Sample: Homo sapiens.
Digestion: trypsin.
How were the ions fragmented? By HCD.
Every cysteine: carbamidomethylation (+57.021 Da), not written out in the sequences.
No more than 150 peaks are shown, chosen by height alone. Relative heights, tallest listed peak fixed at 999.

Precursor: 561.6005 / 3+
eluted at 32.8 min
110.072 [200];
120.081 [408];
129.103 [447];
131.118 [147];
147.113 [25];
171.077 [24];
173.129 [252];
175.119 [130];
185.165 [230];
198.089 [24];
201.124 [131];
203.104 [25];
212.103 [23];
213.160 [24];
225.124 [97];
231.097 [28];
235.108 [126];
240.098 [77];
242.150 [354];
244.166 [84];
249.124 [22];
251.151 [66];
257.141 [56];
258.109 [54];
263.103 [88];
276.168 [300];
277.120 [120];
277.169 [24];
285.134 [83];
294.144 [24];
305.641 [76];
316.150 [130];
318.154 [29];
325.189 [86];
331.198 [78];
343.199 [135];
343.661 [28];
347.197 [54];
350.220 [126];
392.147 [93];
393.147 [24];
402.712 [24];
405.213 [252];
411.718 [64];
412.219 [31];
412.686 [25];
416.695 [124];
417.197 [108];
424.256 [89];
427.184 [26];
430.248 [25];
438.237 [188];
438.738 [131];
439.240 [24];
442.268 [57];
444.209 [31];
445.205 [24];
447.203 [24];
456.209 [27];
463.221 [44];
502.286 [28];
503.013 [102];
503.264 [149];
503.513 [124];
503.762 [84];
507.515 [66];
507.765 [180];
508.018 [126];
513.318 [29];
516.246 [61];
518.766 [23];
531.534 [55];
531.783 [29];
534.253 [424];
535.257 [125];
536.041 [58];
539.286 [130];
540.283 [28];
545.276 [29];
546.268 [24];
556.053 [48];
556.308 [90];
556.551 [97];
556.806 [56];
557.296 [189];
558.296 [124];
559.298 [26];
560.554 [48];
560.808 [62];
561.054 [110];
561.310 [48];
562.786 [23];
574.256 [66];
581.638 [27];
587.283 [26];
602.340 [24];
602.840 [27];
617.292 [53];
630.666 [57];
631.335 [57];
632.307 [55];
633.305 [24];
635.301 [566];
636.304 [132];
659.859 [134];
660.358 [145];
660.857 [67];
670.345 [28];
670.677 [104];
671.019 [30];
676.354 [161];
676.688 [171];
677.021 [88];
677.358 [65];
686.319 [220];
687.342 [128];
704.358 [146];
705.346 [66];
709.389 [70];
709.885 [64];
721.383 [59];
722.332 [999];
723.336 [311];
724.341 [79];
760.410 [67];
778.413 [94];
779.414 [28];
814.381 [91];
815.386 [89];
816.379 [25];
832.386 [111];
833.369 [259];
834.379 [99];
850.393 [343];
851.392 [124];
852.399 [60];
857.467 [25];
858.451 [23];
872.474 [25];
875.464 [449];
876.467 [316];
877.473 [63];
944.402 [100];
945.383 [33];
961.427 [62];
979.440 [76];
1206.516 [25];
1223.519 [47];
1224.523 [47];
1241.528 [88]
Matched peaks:
m/z 120.081: Imm-F
m/z 173.129: internal-TV-CO
m/z 175.119: y_1
m/z 201.124: internal-TV
m/z 203.104: internal-TE-CO
m/z 225.124: b_2-NH3
m/z 231.097: internal-TE
m/z 235.108: internal-DF-CO
m/z 240.098: internal-EQ-H2O
m/z 242.150: b_2
m/z 249.124: internal-FE-CO
m/z 258.109: internal-EQ
m/z 263.103: internal-DF
m/z 276.168: y_2
m/z 277.120: internal-FE
m/z 277.169: y_2 isotope
m/z 316.150: internal-TVD
m/z 318.154: y_5(2+)
m/z 325.189: b_3-H2O
m/z 343.199: b_3
m/z 392.147: internal-DFE
m/z 393.147: internal-DFE isotope
m/z 405.213: y_3
m/z 416.695: y_7-H2O(2+)
m/z 417.197: y_7-H2O(2+) isotope
m/z 424.256: b_4-H2O
m/z 442.268: b_4
m/z 444.209: internal-QTVD
m/z 463.221: internal-TVDF
m/z 516.246: y_4-H2O
m/z 534.253: y_4
m/z 535.257: y_4 isotope
m/z 539.286: b_5-H2O
m/z 557.296: b_5
m/z 558.296: b_5 isotope
m/z 559.298: b_5 2nd isotope
m/z 617.292: y_5-H2O
m/z 635.301: y_5
m/z 636.304: y_5 isotope
m/z 687.342: b_6-NH3
m/z 704.358: b_6
m/z 722.332: y_6
m/z 723.336: y_6 isotope
m/z 724.341: y_6 2nd isotope
m/z 816.379: b_7-NH3
m/z 832.386: y_7-H2O
m/z 833.369: y_7-NH3
m/z 834.379: y_7-NH3 isotope
m/z 850.393: y_7
m/z 851.392: y_7 isotope
m/z 852.399: y_7 2nd isotope
m/z 961.427: y_8-H2O
m/z 979.440: y_8
m/z 1223.519: y_10-H2O
m/z 1224.523: y_10-H2O isotope
m/z 1241.528: y_10
First choice: LQTVDFEQSTEETR [very strong]
PTMs: none
Molecular formula: C70H111N19O29
Theoretical neutral mass: 1681.7795 Da
Precursor mass error: +0.1 ppm
Matched intensity: 53%
Cleavages seen: 12 of 13
Protein's organism: Homo sapiens
Probably co-isolated: VLHFSHTVDSLKPGFKDSPK (4+), giving y_1 147.113, b_2 213.160, y_2 244.166, y_3 331.198, b_3 350.220, b_6 721.383, y_7 778.413, y_8 875.464